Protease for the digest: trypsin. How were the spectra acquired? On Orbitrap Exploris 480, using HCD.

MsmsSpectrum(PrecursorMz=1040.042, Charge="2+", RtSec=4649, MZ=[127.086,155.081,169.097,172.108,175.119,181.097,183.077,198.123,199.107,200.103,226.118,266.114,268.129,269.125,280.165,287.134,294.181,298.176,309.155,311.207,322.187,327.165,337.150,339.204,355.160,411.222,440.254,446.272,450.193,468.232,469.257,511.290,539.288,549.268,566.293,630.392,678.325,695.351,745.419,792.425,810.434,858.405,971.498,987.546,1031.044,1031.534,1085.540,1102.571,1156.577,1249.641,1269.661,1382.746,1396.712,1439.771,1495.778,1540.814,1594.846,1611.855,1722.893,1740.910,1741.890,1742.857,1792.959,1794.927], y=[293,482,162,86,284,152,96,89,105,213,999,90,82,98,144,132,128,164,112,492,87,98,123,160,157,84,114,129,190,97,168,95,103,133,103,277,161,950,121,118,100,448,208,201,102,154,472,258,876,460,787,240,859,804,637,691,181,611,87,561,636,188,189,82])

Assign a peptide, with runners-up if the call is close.
- QASPTVVFFDEIDAIATVR - 0.99

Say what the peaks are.
175.119 is y1, 446.272 is y4, 630.392 is y6, 745.419 is y7, 987.546 is y9, 1102.571 is y10, 1249.641 is y11, 1396.712 is y12, 1495.778 is y13, 1594.846 is y14, 1792.959 is y16, 200.103 is b2, 287.134 is b3, 1085.540 is y10-NH3, 183.077 is b2-NH3, 269.125 is b3-H2O, 566.293 is b6-H2O, 172.108 is a2, 1031.044 is precursor-H2O 2+, 1031.534 is precursor-NH3 2+, 280.165 is internal PTV-H2O, 298.176 is internal PTV

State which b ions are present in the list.
b2 and b3.